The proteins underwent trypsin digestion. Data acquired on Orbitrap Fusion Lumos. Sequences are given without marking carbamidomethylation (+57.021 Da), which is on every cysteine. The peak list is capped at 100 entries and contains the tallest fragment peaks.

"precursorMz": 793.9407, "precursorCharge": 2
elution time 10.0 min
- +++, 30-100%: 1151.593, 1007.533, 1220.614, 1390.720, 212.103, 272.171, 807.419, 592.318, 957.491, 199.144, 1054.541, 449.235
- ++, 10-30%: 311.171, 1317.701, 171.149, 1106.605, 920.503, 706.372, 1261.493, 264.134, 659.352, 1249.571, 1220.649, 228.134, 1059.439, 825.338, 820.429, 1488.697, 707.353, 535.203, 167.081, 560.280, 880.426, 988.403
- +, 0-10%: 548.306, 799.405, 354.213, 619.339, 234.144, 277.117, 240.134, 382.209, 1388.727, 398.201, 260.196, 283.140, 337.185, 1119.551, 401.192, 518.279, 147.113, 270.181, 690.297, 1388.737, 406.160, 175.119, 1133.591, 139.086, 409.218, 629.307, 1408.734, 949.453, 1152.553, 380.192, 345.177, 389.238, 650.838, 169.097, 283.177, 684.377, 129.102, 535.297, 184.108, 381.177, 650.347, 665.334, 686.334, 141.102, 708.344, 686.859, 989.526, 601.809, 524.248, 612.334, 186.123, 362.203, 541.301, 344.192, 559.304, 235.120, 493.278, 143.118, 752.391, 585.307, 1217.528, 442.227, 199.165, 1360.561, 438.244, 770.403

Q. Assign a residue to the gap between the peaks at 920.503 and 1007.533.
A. Observed 87.030, residue mass 87.032, matched to serine (S).

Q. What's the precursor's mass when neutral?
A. With 1.00728 as the proton mass, (m/z − 1.00728) × 2 = 1585.867 Da.

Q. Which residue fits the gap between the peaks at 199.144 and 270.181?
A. Delta = 71.037; match: alanine (A) (residue mass 71.037).

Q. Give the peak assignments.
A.
147.113  y1+
234.144  y2+
362.203  y3+
449.235  y4+
548.306  y5+
619.339  y6+
706.372  y7+
807.419  y8+
920.503  y9+
1007.533  y10+
1106.605  y11+
1220.649  y12+
1317.701  y13+
659.352  y13++
1388.737  y14+
199.144  b2+
270.181  b3+
129.102  y1-H2O+
344.192  y3-H2O+
345.177  y3-NH3+
989.526  y10-H2O+
650.838  y13-NH3++
650.347  b7-NH3+
171.149  a2+
283.140  int(APN)
311.171  int(PNV)
382.209  int(VAPN)
398.201  int(PNVS)
612.334  int(PNVSLT)

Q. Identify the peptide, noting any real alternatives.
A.
* VVAPNVSLTSAVSQSK (prob. 99%)

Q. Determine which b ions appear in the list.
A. b2 and b3.

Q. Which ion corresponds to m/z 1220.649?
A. At m/z 1220.649: y12+, corresponding to the last 12 residues (NVSLTSAVSQSK), charge 1+.